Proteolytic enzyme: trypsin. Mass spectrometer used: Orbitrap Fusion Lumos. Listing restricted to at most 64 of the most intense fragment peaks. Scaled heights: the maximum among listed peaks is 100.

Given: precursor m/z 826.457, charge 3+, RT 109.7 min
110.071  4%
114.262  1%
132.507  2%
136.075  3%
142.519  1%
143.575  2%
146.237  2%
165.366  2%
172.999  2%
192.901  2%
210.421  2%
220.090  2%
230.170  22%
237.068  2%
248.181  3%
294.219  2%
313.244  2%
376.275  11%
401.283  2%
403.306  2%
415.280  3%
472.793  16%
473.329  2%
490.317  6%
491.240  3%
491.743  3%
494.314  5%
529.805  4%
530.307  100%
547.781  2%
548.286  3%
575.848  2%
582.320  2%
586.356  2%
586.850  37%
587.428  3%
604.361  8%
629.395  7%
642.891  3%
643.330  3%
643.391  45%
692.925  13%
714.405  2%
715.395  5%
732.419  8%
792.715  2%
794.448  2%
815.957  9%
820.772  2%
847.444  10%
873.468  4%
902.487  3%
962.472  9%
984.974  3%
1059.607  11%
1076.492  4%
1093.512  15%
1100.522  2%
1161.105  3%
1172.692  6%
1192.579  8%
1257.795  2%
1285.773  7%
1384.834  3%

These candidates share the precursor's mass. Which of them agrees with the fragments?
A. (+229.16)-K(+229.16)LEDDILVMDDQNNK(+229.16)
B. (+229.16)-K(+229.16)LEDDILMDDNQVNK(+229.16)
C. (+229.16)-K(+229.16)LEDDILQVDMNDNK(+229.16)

(+229.16)-K(+229.16)LEDDILVMDDQNNK(+229.16), candidate A.

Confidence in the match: confident
What each peak is:
230.170: intact tag
294.219: b1^2
376.275: y1
415.280: b3^2
472.793: b4^2
490.317: y2
530.307: b5^2
586.850: b6^2
587.428: b1
604.361: y3
643.391: b7^2
692.925: b8^2
714.405: y4-H2O
715.395: y4-NH3
732.419: y4
815.957: b10^2
820.772: precursor-NH3^3
847.444: y5
873.468: b11^2
962.472: y6
1059.607: b5
1076.492: y7-NH3
1093.512: y7
1172.692: b6
1192.579: y8
1285.773: b7
1384.834: b8